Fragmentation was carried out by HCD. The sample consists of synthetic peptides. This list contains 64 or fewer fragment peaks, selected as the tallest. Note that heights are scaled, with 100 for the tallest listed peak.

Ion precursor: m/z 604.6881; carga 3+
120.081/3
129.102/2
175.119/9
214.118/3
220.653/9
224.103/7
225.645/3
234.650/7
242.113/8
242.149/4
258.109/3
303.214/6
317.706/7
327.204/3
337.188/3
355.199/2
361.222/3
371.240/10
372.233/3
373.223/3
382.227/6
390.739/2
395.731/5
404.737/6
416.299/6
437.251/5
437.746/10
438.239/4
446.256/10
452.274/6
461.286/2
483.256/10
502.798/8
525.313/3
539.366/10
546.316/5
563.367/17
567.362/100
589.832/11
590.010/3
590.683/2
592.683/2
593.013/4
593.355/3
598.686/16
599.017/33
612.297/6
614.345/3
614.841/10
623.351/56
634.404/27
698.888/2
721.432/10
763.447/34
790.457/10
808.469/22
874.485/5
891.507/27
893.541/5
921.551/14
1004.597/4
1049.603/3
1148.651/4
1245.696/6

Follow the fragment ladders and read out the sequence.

The precursor ion at m/z 604.6881 carries charge 3+, so its neutral mass is 1811.042 Da.

Series: y; read from: C-terminus; start: water plus a proton (19.018):
y1 175.119: +156.101 = R
y2 303.214: +128.095 = K
y3 416.299: +113.085 = L/I
y4 563.367: +147.068 = F
y5 634.404: +71.037 = A
y6 763.447: +129.043 = E
y7 891.507: +128.060 = Q
y8 1004.597: +113.090 = L/I
y10 1148.651: +144.054 = possibly G + S
y11 1245.696: +97.045 = P
Step from the last y ion to MH+: 566.35 = a stretch that the mass alone does not identify

The b ladder begins at 1.007 (a proton) and is read from the N-terminus:
b ion 371.240: +370.233 = a stretch that the mass alone does not identify
b ion 567.362: +196.122 = possibly P + V
b ion 721.432: +154.070 = possibly G + P
b ion 808.469: +87.037 = S
b ion 921.551: +113.082 = L/I
b ion 1049.603: +128.052 = Q

Across the two ladders, b 721.432 to the complement of y 1148.651: 57.03 = G

Combined: <370.233><196.122>PGSLQEAFLKR. These steps give only the mass of each gap. Each L may be isoleucine.

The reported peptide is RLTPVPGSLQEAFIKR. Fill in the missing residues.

The gap of 370.233 is RLT, calculated 370.233.
The gap of 196.122 is PV, calculated 196.121.
Peptide mass: 1811.042 Da (calculated).

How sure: secure, 99%
Assigned peaks:
120.081: imm. F
175.119: y1
224.103: PGS-H2O internal
225.645: b4-H2O 2+
234.650: b4 2+
242.113: PGS internal
242.149: LQ internal
258.109: QE internal
303.214: y2
317.706: y5 2+
355.199: PGSL internal
361.222: b7 2+
371.240: b3
373.223: y6-H2O 2+
382.227: y6 2+
395.731: b8-H2O 2+
404.737: b8 2+
416.299: y3
437.251: y7-H2O 2+
437.746: y7-NH3 2+
446.256: y7 2+
452.274: b9-H2O 2+
483.256: PGSLQ internal
502.798: y8 2+
525.313: b10 2+
539.366: a5
546.316: y9 2+
563.367: y4
567.362: b5
589.832: b11 2+
598.686: precursor-H2O 3+
599.017: precursor-NH3 3+
612.297: PGSLQE internal
614.345: y11-H2O 2+
614.841: y11-NH3 2+
623.351: y11 2+
634.404: y5
698.888: b13 2+
721.432: b7
763.447: y6
790.457: b8-H2O
808.469: b8
874.485: y7-NH3
891.507: y7
921.551: b9
1004.597: y8
1049.603: b10
1148.651: y10
1245.696: y11